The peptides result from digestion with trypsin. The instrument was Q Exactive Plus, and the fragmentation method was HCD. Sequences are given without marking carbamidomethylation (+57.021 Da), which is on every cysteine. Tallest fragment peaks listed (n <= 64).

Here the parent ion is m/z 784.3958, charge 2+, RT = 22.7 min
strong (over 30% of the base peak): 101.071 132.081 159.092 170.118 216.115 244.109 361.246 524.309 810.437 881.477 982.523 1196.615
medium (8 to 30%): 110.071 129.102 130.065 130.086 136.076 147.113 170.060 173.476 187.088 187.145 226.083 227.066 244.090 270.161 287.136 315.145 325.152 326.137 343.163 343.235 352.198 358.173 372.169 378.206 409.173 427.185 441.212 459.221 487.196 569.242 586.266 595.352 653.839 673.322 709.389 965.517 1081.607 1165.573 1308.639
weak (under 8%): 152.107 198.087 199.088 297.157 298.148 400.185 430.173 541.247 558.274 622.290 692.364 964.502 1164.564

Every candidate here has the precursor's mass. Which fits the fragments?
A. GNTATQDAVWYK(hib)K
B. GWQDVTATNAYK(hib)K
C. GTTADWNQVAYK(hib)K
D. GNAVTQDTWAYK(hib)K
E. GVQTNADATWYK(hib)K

Choice B, GWQDVTATNAYK(hib)K. The counts of b and y ions that match are 3 for A, 13 for B, 5 for C, 4 for D and 3 for E.

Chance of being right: 0.90
Fragment assignments: 101.071: immonium Q | 129.102: y1-H2O+ | 130.086: y1-NH3+ | 136.076: immonium Y | 147.113: y1+ | 159.092: immonium W | 216.115: a2+ | 244.109: b2+ | 287.136: ATN internal | 315.145: WQ internal | 343.163: QDV internal | 343.235: y2-H2O+ | 358.173: ATNA internal | 361.246: y2+ | 372.169: b3+ | 378.206: YK(hib) internal | 430.173: WQD internal | 487.196: b4+ | 524.309: y3+ | 569.242: b5-NH3+ | 586.266: b5+ | 595.352: y4+ | 653.839: y11-H2O++ | 692.364: y5-NH3+ | 709.389: y5+ | 810.437: y6+ | 881.477: y7+ | 964.502: y8-H2O+ | 982.523: y8+ | 1196.615: y10+